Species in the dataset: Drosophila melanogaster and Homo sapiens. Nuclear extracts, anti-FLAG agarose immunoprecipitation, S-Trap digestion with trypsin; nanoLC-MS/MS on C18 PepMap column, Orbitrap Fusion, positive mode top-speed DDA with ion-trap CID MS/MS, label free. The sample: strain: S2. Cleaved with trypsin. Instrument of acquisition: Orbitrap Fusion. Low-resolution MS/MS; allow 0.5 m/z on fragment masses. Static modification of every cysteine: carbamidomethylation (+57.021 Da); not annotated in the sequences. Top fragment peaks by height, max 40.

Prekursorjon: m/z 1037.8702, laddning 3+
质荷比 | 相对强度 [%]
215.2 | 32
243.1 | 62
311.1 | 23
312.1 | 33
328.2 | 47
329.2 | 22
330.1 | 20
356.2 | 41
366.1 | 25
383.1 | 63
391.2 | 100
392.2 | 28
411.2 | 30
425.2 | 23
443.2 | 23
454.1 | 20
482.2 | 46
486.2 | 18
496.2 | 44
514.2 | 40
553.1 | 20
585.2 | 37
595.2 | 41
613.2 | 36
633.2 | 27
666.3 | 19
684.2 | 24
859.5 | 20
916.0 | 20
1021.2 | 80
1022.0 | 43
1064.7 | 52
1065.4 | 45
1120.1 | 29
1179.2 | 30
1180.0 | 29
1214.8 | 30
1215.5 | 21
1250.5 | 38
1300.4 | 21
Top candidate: GGGALSAVAATQSPIIFIGTGEHIDDLEPFK [fairly confident]
Modified residues: none
Molecular formula: C140H219N35O45
Precursor mass error: -1.2 ppm
Explained intensity: 54%
Neutral mass: 3110.589 Da
Annotation: 243.1 is b4, 356.2 is b5, 391.2 is y3, 392.2 is y3 iso1, 425.2 is b6-H2O, 443.2 is b6, 486.2 is a7, 496.2 is b7-H2O, 514.2 is b7, 613.2 is b8, 633.2 is y5, 666.3 is b9-H2O, 684.2 is b9, 859.5 is y15++, 916.0 is y16++, 1021.2 is y18++, 1064.7 is y19++, 1179.2 is y21++, 1214.8 is y22++, 1250.5 is y23++